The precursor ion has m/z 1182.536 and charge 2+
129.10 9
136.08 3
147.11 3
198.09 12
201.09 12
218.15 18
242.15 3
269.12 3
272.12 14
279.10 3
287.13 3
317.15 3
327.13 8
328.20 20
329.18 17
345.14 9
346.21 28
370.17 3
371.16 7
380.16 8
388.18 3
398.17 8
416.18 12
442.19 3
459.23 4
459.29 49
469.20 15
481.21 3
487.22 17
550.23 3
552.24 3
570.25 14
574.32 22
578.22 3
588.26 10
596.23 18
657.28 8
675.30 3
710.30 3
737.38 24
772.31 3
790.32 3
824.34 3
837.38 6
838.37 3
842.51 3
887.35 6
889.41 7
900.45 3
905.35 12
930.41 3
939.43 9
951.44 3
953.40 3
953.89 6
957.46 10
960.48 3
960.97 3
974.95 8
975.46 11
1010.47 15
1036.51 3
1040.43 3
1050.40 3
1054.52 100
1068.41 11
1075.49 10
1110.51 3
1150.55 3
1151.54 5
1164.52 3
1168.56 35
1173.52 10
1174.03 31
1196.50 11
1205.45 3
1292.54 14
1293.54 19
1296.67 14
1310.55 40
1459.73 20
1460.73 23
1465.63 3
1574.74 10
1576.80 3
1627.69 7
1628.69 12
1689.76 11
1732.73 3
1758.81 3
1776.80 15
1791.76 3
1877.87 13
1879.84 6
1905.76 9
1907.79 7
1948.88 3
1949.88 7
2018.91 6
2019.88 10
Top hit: GSAEAATSDDYKNPGYYDIQAK - 0.99
Modified residues: none; Chemical formula: C102H150N26O39; Explained intensity: 86%; Bond coverage: 19 of 21; Order not shown by the fragments: G1-S2, A3-E4
Annotated peaks: y1-H2O = 129.10, imm. Y = 136.08, y1 = 147.11, b3-H2O = 198.09, int(AE) = 201.09, y2 = 218.15, int(IQ) = 242.15, int(NPG) = 269.12, int(AEA) = 272.12, int(DY) = 279.10, a4 = 317.15, b4-H2O = 327.13, y3-H2O = 328.20, y3-NH3 = 329.18, b4 = 345.14, y3 = 346.21, a5 = 388.18, b5-H2O = 398.17, b5 = 416.18, y4 = 459.29, b6-H2O = 469.20, int(PGYY) = 481.21, b6 = 487.22, b7-H2O = 570.25, y5 = 574.32, b7 = 588.26, int(PGYYD) = 596.23, b8-H2O = 657.28, b8 = 675.30, y6 = 737.38, b9-H2O = 772.31, b9 = 790.32, b10-H2O = 887.35, y7 = 900.45, b10 = 905.35, y16-H2O++ = 930.41, y16++ = 939.43, b18++ = 953.40, y8 = 957.46, y17++ = 974.95, y17++ isotope = 975.46, y18++ = 1010.47, y9-H2O = 1036.51, b11-H2O = 1050.40, y9 = 1054.52, b11 = 1068.41, y20++ = 1110.51, y10-H2O = 1150.55, y10-NH3 = 1151.54, y10 = 1168.56, p-H2O++ = 1173.52, p-NH3++ = 1174.03, b12 = 1196.50, b13-H2O = 1292.54, b13-NH3 = 1293.54, y11 = 1296.67, b13 = 1310.55, y12 = 1459.73, y12 isotope = 1460.73, y13 = 1574.74, b16 = 1627.69, b16 isotope = 1628.69, y14 = 1689.76, y15-H2O = 1758.81, y15 = 1776.80, y16 = 1877.87, b18 = 1905.76, y17 = 1948.88

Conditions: Sample origin: Homo sapiens. Fragmentation was done with HCD.